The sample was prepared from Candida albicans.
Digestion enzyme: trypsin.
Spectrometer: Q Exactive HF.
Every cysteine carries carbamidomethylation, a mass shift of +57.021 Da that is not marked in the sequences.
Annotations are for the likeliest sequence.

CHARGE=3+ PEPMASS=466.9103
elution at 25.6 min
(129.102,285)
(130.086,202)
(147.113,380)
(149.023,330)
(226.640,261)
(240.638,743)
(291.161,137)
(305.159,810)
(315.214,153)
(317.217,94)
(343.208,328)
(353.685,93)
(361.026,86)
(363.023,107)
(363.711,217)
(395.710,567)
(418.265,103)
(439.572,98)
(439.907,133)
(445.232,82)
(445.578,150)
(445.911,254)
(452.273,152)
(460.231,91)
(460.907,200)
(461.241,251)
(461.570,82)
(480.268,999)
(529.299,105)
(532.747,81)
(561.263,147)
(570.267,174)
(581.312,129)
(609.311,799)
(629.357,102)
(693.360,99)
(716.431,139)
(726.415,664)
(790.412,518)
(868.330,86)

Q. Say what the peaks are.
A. 147.113 -> y_1 +K | 317.217 -> y_3 +GL | 418.265 -> y_4 +T | 693.360 -> y_6 +M(ox)Q | 790.412 -> y_7 +P | 395.710 -> y_7 2+ | 460.231 -> y_8 2+ +E | 343.208 -> b_3 +RSV | 480.268 -> b_4 +H | 240.638 -> b_4 2+ | 609.311 -> b_5 +E | 305.159 -> b_5 2+ | 353.685 -> b_6 2+ +P | 570.267 -> b_10 2+ | 129.102 -> y_1-H2O | 130.086 -> y_1-NH3 | 529.299 -> y_5-NH3 | 726.415 -> y_7-CH4SO | 363.711 -> y_7-CH4SO 2+ | 532.747 -> b_9-H2O 2+ | 561.263 -> b_10-H2O 2+ | 315.214 -> a_3 | 452.273 -> a_4 | 581.312 -> a_5 | 445.578 -> parent-CH4SO 3+ | 460.907 -> parent-H2O 3+ | 461.241 -> parent-H2O 3+ isotope

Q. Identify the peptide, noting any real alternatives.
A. RSVHEPM(ox)QTGLK
Certainty: 0.99

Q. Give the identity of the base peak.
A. The m/z 480.268 peak is b_4, meaning the first 4 residues (RSVH), charge 1+.

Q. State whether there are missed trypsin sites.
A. 1 found, after R1.

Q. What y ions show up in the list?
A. y1, y3, y4, y6, y7 and y8.